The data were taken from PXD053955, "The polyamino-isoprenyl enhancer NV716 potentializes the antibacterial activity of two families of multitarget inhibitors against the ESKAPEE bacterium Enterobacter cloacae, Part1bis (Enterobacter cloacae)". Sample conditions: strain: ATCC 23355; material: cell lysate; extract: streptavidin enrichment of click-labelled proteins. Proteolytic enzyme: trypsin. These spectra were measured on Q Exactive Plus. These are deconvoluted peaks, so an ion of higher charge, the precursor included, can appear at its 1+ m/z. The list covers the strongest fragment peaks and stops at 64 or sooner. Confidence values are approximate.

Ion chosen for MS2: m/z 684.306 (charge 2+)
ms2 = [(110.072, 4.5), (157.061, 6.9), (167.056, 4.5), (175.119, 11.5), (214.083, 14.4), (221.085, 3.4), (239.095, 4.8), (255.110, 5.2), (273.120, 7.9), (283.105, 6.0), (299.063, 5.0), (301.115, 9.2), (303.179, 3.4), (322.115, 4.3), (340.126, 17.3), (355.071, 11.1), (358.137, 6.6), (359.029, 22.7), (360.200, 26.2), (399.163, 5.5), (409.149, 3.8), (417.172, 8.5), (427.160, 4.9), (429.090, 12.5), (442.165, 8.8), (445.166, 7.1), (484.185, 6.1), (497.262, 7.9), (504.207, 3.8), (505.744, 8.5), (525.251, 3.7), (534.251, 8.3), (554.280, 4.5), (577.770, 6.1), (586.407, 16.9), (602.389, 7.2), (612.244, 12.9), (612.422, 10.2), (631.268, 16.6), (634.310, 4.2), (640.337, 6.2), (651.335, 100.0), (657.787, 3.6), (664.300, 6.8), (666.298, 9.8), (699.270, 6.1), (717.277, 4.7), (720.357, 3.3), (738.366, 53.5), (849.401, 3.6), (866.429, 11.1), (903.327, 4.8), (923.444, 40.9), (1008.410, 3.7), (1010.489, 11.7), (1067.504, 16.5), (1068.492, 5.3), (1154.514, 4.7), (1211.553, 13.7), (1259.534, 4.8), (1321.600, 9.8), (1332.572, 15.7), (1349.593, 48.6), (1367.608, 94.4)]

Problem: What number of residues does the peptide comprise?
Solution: Number of residues: 14.

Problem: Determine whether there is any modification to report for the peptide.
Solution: Yes, report formylation on the N-terminus.

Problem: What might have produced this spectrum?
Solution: {"(+27.99)-QGSGSGQSPGHGQR": 0.90}

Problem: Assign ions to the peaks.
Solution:
- imm H, 110.072
- b1, 157.061
- y1, 175.119
- b2, 214.083
- a3, 273.120
- b3-H2O, 283.105
- b3, 301.115
- y2, 303.179
- b4-H2O, 340.126
- b4, 358.137
- y3, 360.200
- a5, 417.172
- b5-H2O, 427.160
- b5, 445.166
- y4, 497.262
- y10^2, 505.744
- y11-H2O^2, 525.251
- y11^2, 534.251
- y5, 554.280
- y12^2, 577.770
- b7-H2O, 612.244
- y6-NH3, 634.310
- y6, 651.335
- b8-H2O, 699.270
- b8, 717.277
- y7-H2O, 720.357
- y7, 738.366
- y8-NH3, 849.401
- y8, 866.429
- y9, 923.444
- b11, 1008.410
- y11, 1067.504
- y13, 1211.553
- precursor, 1367.608

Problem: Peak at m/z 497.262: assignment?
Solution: m/z 497.262, ion y4, the last 4 residues (HGQR), charge 1+.

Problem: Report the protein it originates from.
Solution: Hornerin (HRNR, Q86YZ3, Homo sapiens), residues 1118 to 1131.

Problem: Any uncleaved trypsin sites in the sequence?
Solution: It has none.